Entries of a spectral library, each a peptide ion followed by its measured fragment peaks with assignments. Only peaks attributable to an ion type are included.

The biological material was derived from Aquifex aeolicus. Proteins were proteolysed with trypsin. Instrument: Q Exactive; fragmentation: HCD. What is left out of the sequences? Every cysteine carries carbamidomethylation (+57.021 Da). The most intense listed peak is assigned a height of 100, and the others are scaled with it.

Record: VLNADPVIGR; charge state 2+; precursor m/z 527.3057
158.092  7 = y1-NH3; 175.119  24 = y1; 185.165  54 = a2; 186.087  8 = internal NA;
187.071  9 = internal AD; 213.160  22 = b2; 228.134  10 = internal LN; 232.139  8 = y2;
271.176  7 = y5++; 301.113  7 = internal NAD; 327.203  12 = b3; 541.346  100 = y5;
656.371  19 = y6; 727.409  18 = y7; 841.455  61 = y8
Estimated probability: 99%

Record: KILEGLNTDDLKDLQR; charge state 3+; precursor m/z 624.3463
175.119  45 = y1; 242.184  26 = b2; 386.740  29 = y6++; 501.762  23 = y8++;
531.285  54 = y4; 659.384  50 = y5; 694.360  45 = y12++; 750.368  27 = y13-NH3++;
758.881  61 = y13++; 815.429  100 = y14++; 887.504  31 = y7; 1002.521  32 = y8;
1099.572  32 = b10; 1217.622  26 = y10
Estimated probability: 99%

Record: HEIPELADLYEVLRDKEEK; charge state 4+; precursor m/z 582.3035
157.133  9 = internal LA-CO; 185.128  7 = internal LA; 187.071  8 = internal AD; 201.123  14 = internal DL-CO;
215.139  12 = internal EI-CO; 229.118  7 = internal DL; 243.133  12 = internal EI; 258.144  8 = y2-H2O;
267.109  23 = b2; 276.156  11 = y2; 300.155  11 = internal LAD; 303.648  9 = b5++;
362.180  18 = b3-H2O; 380.192  57 = b3; 573.314  13 = y9++; 606.287  100 = b5;
654.843  69 = y10++; 711.381  31 = y11++; 719.372  37 = b6; 759.889  8 = y12-H2O++;
768.898  72 = y12++; 795.411  13 = y13-H2O++; 804.417  61 = y6; 860.957  17 = y14++;
905.443  8 = b8; 917.495  9 = y7; 1145.611  7 = y9
Estimated probability: 99%

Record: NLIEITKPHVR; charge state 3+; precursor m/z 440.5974
175.119  64 = y1; 200.139  100 = a2; 228.134  38 = b2; 425.766  26 = y7++;
490.287  43 = y8++; 508.299  90 = y4; 546.828  46 = y9++; 737.439  45 = y6
Estimated probability: 99%

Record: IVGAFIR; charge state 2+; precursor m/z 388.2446
158.092  1 = y1-NH3; 175.119  8 = y1; 185.165  43 = a2; 213.160  7 = b2;
233.165  3 = internal FI-CO; 261.159  2 = internal FI; 270.181  1 = b3; 271.176  4 = y2-NH3;
276.134  5 = internal GAF; 288.204  1 = y2; 418.245  3 = y3-NH3; 435.273  3 = y3;
506.311  3 = y4; 546.304  2 = y5-NH3; 563.330  100 = y5; 662.399  27 = y6
Estimated probability: 95%

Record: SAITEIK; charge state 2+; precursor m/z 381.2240
159.077  45 = b2; 242.186  8 = y2-H2O; 260.197  55 = y2; 302.189  9 = y5++;
326.171  26 = internal ITE-H2O; 344.183  23 = internal ITE; 371.229  17 = y3-H2O; 389.241  13 = y3;
457.269  6 = internal ITEI; 490.288  100 = y4; 585.363  6 = y5-H2O; 603.372  92 = y5;
674.407  18 = y6
Estimated probability: 99%